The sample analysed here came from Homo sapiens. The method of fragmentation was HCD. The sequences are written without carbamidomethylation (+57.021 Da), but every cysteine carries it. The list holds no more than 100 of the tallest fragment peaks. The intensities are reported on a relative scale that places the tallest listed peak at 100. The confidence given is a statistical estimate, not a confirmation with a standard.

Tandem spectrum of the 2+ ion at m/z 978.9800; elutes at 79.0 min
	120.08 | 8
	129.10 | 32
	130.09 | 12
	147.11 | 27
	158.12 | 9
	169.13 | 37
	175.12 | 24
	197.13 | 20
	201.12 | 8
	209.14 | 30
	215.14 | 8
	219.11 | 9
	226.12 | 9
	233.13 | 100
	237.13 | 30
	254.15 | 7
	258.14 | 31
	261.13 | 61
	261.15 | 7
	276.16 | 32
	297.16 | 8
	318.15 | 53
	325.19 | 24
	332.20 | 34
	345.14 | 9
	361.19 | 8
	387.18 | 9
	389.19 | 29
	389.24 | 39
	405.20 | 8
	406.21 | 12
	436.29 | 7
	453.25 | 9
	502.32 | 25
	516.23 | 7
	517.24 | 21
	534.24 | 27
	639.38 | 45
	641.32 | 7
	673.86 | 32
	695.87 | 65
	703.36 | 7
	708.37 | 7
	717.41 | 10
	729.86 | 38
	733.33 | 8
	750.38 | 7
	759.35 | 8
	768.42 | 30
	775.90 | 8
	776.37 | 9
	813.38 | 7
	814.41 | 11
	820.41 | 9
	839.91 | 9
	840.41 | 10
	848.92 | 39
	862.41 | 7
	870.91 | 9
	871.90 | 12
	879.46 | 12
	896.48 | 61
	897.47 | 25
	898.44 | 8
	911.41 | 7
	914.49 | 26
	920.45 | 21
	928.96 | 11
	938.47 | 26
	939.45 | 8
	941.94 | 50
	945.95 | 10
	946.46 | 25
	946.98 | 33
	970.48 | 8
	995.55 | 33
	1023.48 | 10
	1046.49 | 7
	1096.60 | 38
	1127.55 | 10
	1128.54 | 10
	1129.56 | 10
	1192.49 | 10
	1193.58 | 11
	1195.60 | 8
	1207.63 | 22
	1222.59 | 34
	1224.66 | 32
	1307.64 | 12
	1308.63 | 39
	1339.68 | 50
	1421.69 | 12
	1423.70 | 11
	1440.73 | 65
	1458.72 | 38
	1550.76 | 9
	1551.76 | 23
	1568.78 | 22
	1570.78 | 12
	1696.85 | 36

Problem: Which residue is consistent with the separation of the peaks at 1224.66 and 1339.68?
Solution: The match is aspartate (D): gap 115.02, residue mass 115.03.

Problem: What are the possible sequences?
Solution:
1) M(+15.99)IGAQTDQTVQEHLIEK | confident

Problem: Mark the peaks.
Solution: 129.10 (y(1)-H2O), 130.09 (y(1)-NH3), 147.11 (y(1)), 197.13 (b(2)-CH4SO), 201.12 (internal-TV), 233.13 (a(2)), 254.15 (b(3)-CH4SO), 258.14 (y(2)-H2O), 261.13 (b(2)), 276.16 (y(2)), 318.15 (b(3)), 325.19 (b(4)-CH4SO), 345.14 (internal-QTD), 389.19 (b(4)), 389.24 (y(3)), 453.25 (b(5)-CH4SO), 502.32 (y(4)), 517.24 (b(5)), 639.38 (y(5)), 768.42 (y(6)), 775.90 (y(13)-H2O 2+), 820.41 (y(14) 2+), 840.41 (y(15)-NH3 2+), 848.92 (y(15) 2+), 879.46 (y(7)-NH3), 896.48 (y(7)), 995.55 (y(8)), 1096.60 (y(9)), 1207.63 (y(10)-NH3), 1224.66 (y(10)), 1339.68 (y(11)), 1423.70 (y(12)-NH3), 1440.73 (y(12)), 1551.76 (y(13)-NH3), 1568.78 (y(13)), 1696.85 (y(15))